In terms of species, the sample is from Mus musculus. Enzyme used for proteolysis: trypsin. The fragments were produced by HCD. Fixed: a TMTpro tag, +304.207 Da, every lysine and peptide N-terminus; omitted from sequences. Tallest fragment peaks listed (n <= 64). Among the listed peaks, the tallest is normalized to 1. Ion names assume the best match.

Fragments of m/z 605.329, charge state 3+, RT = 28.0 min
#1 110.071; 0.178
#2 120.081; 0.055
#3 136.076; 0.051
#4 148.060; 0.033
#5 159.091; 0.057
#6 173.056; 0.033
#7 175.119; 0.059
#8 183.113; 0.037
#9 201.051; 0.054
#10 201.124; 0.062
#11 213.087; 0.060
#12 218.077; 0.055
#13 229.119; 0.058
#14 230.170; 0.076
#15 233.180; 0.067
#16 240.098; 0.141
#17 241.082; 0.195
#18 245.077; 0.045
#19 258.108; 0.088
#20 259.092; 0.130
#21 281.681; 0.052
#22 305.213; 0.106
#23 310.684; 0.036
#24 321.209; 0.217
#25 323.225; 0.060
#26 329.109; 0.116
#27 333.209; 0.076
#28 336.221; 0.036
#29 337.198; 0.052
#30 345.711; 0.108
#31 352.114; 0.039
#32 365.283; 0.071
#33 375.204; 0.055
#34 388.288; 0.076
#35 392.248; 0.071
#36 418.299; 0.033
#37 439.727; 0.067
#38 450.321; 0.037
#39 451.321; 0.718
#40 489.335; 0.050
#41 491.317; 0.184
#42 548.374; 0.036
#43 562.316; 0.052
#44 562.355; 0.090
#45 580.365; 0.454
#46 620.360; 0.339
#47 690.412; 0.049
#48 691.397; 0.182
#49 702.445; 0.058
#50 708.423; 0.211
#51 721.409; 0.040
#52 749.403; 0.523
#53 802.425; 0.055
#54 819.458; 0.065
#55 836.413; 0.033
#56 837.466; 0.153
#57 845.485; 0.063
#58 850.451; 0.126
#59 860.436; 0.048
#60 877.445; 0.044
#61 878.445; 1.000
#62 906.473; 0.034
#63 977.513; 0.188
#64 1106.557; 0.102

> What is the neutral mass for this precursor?
With 1.00728 as the proton mass, (m/z − 1.00728) × 3 = 1812.965 Da.

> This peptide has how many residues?
10 residues in total.

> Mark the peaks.
451.32 = y1 +K, 580.37 = y2 +E, 708.42 = y3 +Q, 837.47 = y4 +E, 392.25 = b1 +S, 491.32 = b2 +V, 620.36 = b3 +E, 749.40 = b4 +E, 878.45 = b5 +E, 977.51 = b6 +V, 1106.56 = b7 +E, 562.36 = y2-H2O, 281.68 = y2-H2O++, 690.41 = y3-H2O, 691.40 = y3-NH3, 345.71 = y3-H2O++, 819.46 = y4-H2O, 860.44 = b5-H2O, 721.41 = a4, 850.45 = a5, 201.12 = internal-VE-CO, 229.12 = internal-VE, 240.10 = internal-EQ-H2O, 241.08 = internal-EE-H2O, 258.11 = internal-EQ, 259.09 = internal-EE, 305.21 = intact tag

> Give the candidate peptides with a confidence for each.
SVEEEVEQEK
Chance of being right: 0.99
Could also be: -

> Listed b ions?
b1, b2, b3, b4, b5, b6 and b7.

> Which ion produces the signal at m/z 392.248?
The identity of the m/z 392.248 peak is b1: the first residue (S), charge 1+.

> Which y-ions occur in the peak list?
y1, y2, y3 and y4.